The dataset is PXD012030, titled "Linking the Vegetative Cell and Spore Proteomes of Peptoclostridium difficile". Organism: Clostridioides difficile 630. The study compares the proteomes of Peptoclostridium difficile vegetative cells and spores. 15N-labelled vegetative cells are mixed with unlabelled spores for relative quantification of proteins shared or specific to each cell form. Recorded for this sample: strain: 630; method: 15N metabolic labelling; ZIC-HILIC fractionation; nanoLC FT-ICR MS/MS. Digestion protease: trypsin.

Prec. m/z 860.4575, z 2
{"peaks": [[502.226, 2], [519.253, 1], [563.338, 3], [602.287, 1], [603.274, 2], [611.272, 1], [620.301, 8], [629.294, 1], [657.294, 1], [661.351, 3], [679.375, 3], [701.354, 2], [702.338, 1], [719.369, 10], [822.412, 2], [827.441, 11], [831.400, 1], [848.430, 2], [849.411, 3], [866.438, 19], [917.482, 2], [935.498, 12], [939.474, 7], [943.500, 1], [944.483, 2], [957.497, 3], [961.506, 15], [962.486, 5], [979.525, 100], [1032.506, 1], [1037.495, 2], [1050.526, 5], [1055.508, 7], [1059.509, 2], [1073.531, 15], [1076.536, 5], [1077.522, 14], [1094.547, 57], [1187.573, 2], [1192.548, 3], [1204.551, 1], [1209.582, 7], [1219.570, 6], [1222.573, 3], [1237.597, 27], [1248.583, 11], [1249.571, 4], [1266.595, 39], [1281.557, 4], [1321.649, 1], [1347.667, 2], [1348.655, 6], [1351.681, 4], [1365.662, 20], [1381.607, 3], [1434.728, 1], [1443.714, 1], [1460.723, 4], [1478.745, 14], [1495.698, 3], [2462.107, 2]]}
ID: LQLVGDDLFVTNTER - secure, 99%
Matched intensity: 71%
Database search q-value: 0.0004
Protein's organism: Clostridioides difficile
Observed mass: 1718.900 Da
Stretches of unproven order: L1-Q2, N12-R15
Explained peaks:
ion	m/z
y4	519.253
y5 +T	620.301
y6 +V	719.369
y7 +F	866.438
y8 +L	979.525
y9 +D	1094.547
y10 +D	1209.582
y11 +G	1266.595
y12 +V	1365.662
y13 +L	1478.745
y4-NH3	502.226
y5-H2O	602.287
y5-NH3	603.274
y6-H2O	701.354
y6-NH3	702.338
y7-H2O	848.430
y7-NH3	849.411
y8-H2O	961.506
y8-NH3	962.486
y9-H2O	1076.536
y9-NH3	1077.522
y10-NH3	1192.548
y11-H2O	1248.583
y11-NH3	1249.571
y12-H2O	1347.667
y12-NH3	1348.655
y13-H2O	1460.723